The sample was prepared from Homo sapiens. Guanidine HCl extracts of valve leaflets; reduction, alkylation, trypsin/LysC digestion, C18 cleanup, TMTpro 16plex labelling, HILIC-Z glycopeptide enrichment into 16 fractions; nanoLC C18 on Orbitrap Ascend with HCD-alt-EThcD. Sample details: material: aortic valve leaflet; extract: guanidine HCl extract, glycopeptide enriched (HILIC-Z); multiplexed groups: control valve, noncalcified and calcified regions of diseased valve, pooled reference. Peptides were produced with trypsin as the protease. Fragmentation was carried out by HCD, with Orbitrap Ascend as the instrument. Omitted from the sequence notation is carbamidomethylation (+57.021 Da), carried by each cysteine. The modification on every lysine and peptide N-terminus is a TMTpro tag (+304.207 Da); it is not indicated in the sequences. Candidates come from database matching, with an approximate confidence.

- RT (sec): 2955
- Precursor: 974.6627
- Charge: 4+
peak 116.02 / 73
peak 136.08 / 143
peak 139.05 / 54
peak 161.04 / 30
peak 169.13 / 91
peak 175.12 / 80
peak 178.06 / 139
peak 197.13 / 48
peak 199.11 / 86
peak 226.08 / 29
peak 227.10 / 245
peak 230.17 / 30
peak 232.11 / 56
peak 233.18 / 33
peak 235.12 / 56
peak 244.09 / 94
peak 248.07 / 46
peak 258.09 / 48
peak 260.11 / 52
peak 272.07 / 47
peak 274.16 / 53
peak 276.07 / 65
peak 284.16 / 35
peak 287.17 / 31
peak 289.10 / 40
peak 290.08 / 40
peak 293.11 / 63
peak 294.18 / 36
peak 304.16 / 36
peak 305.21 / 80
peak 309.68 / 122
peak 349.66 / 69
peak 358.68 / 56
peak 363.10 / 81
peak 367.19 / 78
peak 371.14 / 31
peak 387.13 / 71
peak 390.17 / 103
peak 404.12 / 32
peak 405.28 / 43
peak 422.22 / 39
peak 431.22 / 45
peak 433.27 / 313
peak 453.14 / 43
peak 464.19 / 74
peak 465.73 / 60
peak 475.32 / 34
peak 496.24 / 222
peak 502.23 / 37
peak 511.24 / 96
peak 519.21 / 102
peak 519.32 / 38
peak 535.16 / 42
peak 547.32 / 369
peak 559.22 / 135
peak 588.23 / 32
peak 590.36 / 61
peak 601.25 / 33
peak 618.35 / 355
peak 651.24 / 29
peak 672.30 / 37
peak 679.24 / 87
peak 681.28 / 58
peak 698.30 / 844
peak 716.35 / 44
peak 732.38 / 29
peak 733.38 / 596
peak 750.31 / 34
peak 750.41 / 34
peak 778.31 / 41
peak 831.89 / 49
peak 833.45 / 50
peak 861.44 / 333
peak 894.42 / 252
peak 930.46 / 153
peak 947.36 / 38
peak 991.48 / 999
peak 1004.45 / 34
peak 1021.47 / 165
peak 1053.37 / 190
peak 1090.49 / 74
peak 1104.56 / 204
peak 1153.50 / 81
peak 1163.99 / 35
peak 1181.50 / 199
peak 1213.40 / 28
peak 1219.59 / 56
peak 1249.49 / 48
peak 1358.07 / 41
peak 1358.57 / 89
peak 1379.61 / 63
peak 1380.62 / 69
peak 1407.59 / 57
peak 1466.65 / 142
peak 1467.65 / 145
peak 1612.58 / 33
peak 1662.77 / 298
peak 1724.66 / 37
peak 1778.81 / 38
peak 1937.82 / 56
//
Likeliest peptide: QNADQCCPEYECVCDPVSCDLPPVPHCER
Confidence: 99%
PTMs: only the fixed ones
Calculated mass: 3894.6159 Da
Precursor error: +1.5 ppm
Share of listed intensity explained: 82%
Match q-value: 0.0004
Protein: von Willebrand factor (VWF, P04275)
Residues: 2314-2342
Organism: Homo sapiens
Neutral mass: 3894.622 Da
Order taken from the database: P8-E9, Y10-V13, C14-D15, P16-V17, P23-V24
Interpreted peaks: y1 +R at 175.12 | y2 +E at 304.16 | y3 +C at 464.19 | y4 +H at 601.25 | y5 +P at 698.30 | y5^2 at 349.66 | y7 +PV at 894.42 | y8 +P at 991.48 | y8^2 at 496.24 | y9 +L at 1104.56 | y10 +D at 1219.59 | y11 +C at 1379.61 | y12 +S at 1466.65 | y14 +PV at 1662.77 | y14^2 at 831.89 | y16 +CD at 1937.82 | y22^2 at 1358.07 | b1 +Q at 433.27 | b2 +N at 547.32 | b3 +A at 618.35 | b4 +D at 733.38 | b5 +Q at 861.44 | b6 +C at 1021.47 | b7 +C at 1181.50 | b9 +PE at 1407.59 | y5-17 at 681.28 | b4-17 at 716.35 | b6-17 at 1004.45 | a1 at 405.28 | a2 at 519.32 | a3 at 590.36 | a5 at 833.45 | a7 at 1153.50 | int(PV-28) at 169.13 | int(PV) at 197.13 | int(PE-28) at 199.11 | int(PE) at 227.10 | int(CV-28) at 232.11 | int(PH) at 235.12 | int(DQ) at 244.09 | int(SC) at 248.07 | int(CP) at 258.09 | int(CV) at 260.11 | int(EC-18) at 272.07 | int(CD) at 276.07 | int(PVS) at 284.16 | int(QC) at 289.10 | int(EC) at 290.08 | int(EY) at 293.11 | int(PPV) at 294.18 | int(SCD) at 363.10 | int(CPE) at 387.13 | int(PEY) at 390.17 | int(DQC) at 404.12 | int(YEC) at 453.14 | int(PEYE) at 519.21 | int(CVCD) at 535.16 | int(PVSCD) at 559.22 | int(PVSCDL) at 672.30 | int(PEYEC) at 679.24 | int(PEYECV) at 778.31 | Y immonium at 136.08 | tag ion at 305.21 | y22^2+i at 1358.57 | y11+i at 1380.62 | y12+i at 1467.65